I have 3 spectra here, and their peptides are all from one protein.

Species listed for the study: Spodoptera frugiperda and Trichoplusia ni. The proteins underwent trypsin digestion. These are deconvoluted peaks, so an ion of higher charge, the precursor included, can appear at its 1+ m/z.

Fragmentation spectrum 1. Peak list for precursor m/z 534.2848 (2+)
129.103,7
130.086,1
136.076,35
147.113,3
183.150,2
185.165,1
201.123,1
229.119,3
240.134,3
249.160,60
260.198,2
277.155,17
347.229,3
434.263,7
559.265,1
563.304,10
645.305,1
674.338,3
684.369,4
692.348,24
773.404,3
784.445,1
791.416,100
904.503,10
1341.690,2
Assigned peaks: 791.42 y7 | 249.16 a2 | 136.08 imm Y | 692.35 y6 | 277.16 b2 | 904.50 y8 | 563.30 y5 | 129.10 y1-H2O | 434.26 y4 | 147.11 y1 | 229.12 internal VE | 347.23 y3 | 773.40 y7-H2O | 674.34 y6-H2O | 260.20 y2 | 201.12 internal SL | 130.09 y1-NH3
Peptide: YIVEESSLK [very high]

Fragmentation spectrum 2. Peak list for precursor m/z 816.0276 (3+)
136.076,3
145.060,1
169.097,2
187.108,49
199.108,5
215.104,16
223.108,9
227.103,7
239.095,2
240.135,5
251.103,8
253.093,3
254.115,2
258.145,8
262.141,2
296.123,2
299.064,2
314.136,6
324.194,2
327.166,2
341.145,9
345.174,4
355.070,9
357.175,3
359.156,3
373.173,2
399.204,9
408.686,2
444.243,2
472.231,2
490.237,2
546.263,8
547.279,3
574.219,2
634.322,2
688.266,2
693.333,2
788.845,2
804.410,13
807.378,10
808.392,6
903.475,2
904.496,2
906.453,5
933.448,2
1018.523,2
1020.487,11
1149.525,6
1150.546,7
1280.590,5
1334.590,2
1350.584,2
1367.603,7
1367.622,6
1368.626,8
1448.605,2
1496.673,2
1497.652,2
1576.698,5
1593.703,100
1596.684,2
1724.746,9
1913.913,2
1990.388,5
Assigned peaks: 1593.70 y13 | 187.11 a2 | 215.10 b2 | 1020.49 y8 | 807.38 y6 | 399.20 y3 | 223.11 internal SY-CO | 341.15 b4-H2O | 1724.75 y14 | 251.10 internal SY | 546.26 y4 | 258.15 internal SGL | 1367.60 y11 | 227.10 internal PE | 1149.53 y9 | 314.14 internal PES | 1576.70 y13-NH3 | 199.11 internal PE-CO | 240.14 internal SGL-H2O | 906.45 y7 | 1280.59 y10 | 359.16 b4 | 253.09 internal HD | 136.08 imm Y | 693.33 y5 | 262.14 y2 | 788.85 y13-NH3²⁺ | 574.22 internal PESME | 688.27 internal PESMEN | 1350.58 y11-NH3 | 1496.67 y12 | 296.12 internal PES-H2O | 145.06 internal SG
Peptide: DVSGLSYMPESMENVNFFHDK [very high]

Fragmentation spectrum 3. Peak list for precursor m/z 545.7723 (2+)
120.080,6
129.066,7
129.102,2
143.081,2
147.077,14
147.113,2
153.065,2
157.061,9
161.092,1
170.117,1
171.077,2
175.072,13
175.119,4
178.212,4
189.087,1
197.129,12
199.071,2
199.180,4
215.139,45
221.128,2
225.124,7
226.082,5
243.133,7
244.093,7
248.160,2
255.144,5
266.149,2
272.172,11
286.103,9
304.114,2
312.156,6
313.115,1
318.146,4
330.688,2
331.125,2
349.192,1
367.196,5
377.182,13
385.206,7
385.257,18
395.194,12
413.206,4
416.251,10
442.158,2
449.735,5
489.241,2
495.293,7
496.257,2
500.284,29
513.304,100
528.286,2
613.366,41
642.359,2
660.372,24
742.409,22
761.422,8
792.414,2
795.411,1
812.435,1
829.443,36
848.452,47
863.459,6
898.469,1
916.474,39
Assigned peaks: 613.37 y5 | 916.47 y8 | 829.44 y7 | 500.28 y4 | 742.41 y6 | 385.26 y3 | 147.08 a2 | 175.07 b2 | 272.17 y2 | 157.06 b2-H2O | 286.10 internal SSE-H2O | 244.09 b3-H2O | 255.14 y2-NH3 | 449.74 y8-H2O²⁺ | 175.12 y1 | 331.13 b4-H2O | 304.11 internal SSE | 898.47 y8-H2O
Peptide: SSSSEIDLPR [very high]

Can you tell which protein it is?
ATPase WRNIP1-like (LOC113493283, A0A7E5VFC6, Trichoplusia ni).

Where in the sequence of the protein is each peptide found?
SSSSEIDLPR (288-297), YIVEESSLK (298-306), DVSGLSYMPESMENVNFFHDK (509-529).

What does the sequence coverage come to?
Covered residues: 40/529 (8%).